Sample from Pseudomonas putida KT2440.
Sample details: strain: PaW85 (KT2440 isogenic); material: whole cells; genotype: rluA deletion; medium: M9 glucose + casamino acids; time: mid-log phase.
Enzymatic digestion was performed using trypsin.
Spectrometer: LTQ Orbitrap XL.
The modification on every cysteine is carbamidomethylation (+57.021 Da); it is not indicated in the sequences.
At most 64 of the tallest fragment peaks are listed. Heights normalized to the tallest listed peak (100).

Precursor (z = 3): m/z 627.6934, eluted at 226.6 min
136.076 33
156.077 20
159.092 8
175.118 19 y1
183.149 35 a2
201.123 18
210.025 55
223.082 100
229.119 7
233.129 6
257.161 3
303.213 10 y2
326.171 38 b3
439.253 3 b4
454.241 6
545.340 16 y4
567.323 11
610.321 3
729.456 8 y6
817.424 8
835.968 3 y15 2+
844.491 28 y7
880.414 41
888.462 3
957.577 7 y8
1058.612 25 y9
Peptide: PLDIVDGITLDALLEKR
Estimated probability: 99%
Also possible: n/a
Modified residues: none
Calculated mass: 1880.0619 Da
Intensity explained: 37%
Cleavages seen: 10 of 16
Protein: Valine--tRNA ligase (valS, Q88P76)
Position in protein: 562-578
Termini: one end was not made by the enzyme